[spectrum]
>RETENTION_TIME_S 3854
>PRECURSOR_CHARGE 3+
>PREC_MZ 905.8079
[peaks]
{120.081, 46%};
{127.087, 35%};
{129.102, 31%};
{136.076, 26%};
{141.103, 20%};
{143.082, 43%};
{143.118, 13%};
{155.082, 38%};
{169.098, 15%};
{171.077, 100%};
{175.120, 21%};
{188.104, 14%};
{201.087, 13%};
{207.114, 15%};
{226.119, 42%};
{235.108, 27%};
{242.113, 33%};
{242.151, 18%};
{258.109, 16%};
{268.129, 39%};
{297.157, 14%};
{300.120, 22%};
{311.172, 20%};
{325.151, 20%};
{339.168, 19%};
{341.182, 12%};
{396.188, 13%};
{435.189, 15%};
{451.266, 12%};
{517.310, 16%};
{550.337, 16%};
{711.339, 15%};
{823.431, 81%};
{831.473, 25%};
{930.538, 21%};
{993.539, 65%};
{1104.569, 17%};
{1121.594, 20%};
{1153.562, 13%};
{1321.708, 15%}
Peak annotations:
ion	m/z
imm. Y	136.076
y1	175.120
a2	207.114
b2	235.108
b4	435.189
y3	451.266
y4	550.337
b6	711.339
y7	823.431
y9	993.539
y10-NH3	1104.569
y10	1121.594
b11	1153.562
y12	1321.708
Proposed sequence: AYAEYLGGSLQLQSLQGIGTDVYLR
Certainty: probable
PTMs: none
Calculated mass: 2714.3915 Da
Mass error: +3.8 ppm
Matched intensity: 34%
From protein: Branched-chain alpha-ketoacid dehydrogenase kinase (BCKDK, O14874)
Residues whose order the peaks leave open: A1-Y2, A3-E4, Y5-L6, G7-Q11, L12-Q13, S14-L15, G17-I18, G19-D21, Y23-L24

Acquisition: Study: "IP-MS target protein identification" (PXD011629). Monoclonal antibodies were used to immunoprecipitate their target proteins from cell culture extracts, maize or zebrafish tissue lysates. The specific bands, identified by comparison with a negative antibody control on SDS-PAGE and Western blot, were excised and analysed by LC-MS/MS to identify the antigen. The sample: material: SDS-PAGE gel band of immunoprecipitate; treatment: immunoprecipitation with monoclonal antibody; extract: antibody pull-down, in-gel digest. enzyme=trypsin. Spectra were acquired by HCD fragmentation.